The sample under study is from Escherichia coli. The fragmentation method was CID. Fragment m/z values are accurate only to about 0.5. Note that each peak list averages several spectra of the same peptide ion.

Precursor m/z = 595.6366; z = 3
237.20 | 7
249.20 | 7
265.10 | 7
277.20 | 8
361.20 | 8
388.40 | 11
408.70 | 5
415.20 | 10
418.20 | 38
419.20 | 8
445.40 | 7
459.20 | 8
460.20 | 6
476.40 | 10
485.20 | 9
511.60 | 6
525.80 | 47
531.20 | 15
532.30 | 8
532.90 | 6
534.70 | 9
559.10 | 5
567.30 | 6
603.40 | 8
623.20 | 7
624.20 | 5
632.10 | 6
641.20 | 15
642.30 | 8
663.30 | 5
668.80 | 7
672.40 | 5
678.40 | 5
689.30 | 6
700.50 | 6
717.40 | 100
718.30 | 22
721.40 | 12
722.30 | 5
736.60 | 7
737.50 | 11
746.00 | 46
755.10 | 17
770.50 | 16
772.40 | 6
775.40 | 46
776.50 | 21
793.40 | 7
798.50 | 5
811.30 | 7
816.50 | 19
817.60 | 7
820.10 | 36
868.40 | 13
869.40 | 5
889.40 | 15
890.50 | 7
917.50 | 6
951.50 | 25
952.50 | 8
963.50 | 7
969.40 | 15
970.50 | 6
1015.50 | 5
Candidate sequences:
#1 YLLDTDFTVNDELVK [confident]
Modifications: none
Elemental formula: C81H125N17O28
Calculated mass: 1783.8880 Da
Intensity explained: 59%
Backbone bonds with an ion: 9 of 14
Taxon: Escherichia coli
Explained peaks: y5 603.40, y6 717.40, y7 816.50, y7^2 408.70, y8 917.50, y8^2 459.20, y9^2 532.90, y11^2 641.20, y13^2 755.10, b2 277.20, b6 721.40, b7 868.40, b8 969.40, b8^2 485.20, b9^2 534.70, b13^2 770.50, b14^2 820.10, y7-H2O 798.50, y13-H2O^2 746.00, b8-H2O 951.50, b8-H2O^2 476.40, b9-H2O^2 525.80, a2 249.20, y6 isotope 718.30, b6 isotope 722.30, y7 isotope 817.60, b7 isotope 869.40, b8-H2O isotope 952.50, b8 isotope 970.50